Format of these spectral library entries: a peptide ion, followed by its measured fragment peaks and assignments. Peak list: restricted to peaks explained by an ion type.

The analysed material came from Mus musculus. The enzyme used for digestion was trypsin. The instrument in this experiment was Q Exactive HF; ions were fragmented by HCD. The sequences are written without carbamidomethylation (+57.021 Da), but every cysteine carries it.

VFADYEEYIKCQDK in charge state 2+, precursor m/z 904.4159
1561.6876:451 = y12
1490.6425:320 = y11
1375.6189:367 = y10
1212.5576:543 = y9
1195.5311:74 = y9-NH3
1194.5490:150 = y9-H2O
1083.5122:456 = y8
1066.4775:120 = y8-NH3
1065.5029:107 = y8-H2O
1017.4229:111 = b8
954.4722:580 = y7
854.8750:282 = y13^2
854.3521:86 = b7
791.4060:409 = y6
781.3478:386 = y12^2
745.8253:166 = y11^2
725.3127:76 = b6
688.3134:171 = y10^2
678.3237:766 = y5
596.2750:93 = b5
568.2749:91 = a5
550.2285:625 = y4
533.2084:109 = y4-NH3
532.2191:106 = y4-H2O
433.2089:285 = b4
422.1572:117 = int. YEE
408.1393:101 = int. DYE
390.1969:89 = y3
372.1889:78 = y3-H2O
350.1340:107 = int. ADY
334.1391:288 = int. FAD
318.1804:129 = b3
293.1129:128 = int. YE
279.0970:78 = int. DY
265.1184:68 = int. YE-CO
262.1399:148 = y2
251.1030:67 = int. DY-CO
247.1440:889 = b2
219.1492:999 = a2
219.1129:71 = int. FA
147.1127:192 = y1
136.0764:195 = imm(Y)
130.0866:124 = y1-NH3
129.1025:346 = y1-H2O
Estimated confidence: confident, 99%

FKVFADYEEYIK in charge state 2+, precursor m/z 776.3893
1292.5726:37 = b10
1276.6082:423 = y10
1177.5376:443 = y9
1129.5176:37 = b9
1030.4703:195 = y8
959.4294:125 = y7
844.4073:115 = y6
702.8572:46 = y11^2
681.3452:42 = y5
593.3454:16 = b5
585.2161:20 = int. YEEY
552.3029:81 = y4
537.1838:29 = int. DYEE
522.3074:39 = b4
494.3096:16 = a4
423.2589:92 = y3
422.1556:45 = int. YEE
375.2386:317 = b3
357.2278:94 = b3-H2O
347.2439:22 = a3
318.1803:16 = int. VFA
293.1125:27 = int. YE
276.1703:375 = b2
260.1962:55 = y2
259.1427:56 = b2-NH3
247.1441:18 = int. VF
219.1494:17 = int. VF-CO
147.1125:109 = y1
136.0757:48 = imm(Y)
130.0865:52 = y1-NH3
129.1021:999 = y1-H2O
120.0807:100 = imm(F)
Estimated confidence: confident, 99%